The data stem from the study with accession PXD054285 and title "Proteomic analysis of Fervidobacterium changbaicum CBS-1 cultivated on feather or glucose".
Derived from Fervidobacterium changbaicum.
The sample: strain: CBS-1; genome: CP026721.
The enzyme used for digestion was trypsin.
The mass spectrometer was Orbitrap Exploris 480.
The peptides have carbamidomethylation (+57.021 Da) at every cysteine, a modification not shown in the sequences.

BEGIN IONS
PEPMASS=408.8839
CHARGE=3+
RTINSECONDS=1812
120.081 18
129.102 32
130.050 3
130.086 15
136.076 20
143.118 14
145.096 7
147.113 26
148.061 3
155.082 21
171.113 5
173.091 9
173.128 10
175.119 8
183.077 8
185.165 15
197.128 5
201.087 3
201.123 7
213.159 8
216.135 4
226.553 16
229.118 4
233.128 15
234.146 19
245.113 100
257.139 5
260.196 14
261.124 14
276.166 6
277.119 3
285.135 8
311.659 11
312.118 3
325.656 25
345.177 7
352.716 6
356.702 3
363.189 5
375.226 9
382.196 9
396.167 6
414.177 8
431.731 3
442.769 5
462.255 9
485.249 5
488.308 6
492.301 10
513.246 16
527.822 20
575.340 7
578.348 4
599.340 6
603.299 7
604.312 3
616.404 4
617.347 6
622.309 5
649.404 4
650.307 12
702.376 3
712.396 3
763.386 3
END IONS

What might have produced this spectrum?
HFEVHIVESK 99%

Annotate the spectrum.
129.102 (y1-18), 147.113 (y1), 325.656 (b5^2), 234.146 (y2), 120.081 (imm(F)), 513.246 (b4), 130.086 (y1-17), 650.307 (b5), 462.255 (y4), 382.196 (b6^2), 173.091 (y3-18^2), 285.135 (b2), 414.177 (b3), 345.177 (y3-18), 575.340 (y5), 396.167 (b3-18), 363.189 (y3), 257.139 (a2), 622.309 (a5), 485.249 (a4), 216.135 (y2-18), 356.702 (y6^2), 763.386 (b6), 712.396 (y6), 431.731 (b7^2)

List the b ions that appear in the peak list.
b2, b3, b4, b5, b6 and b7.

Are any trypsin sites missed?
There are none.

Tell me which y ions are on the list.
y1, y2, y3, y4, y5 and y6.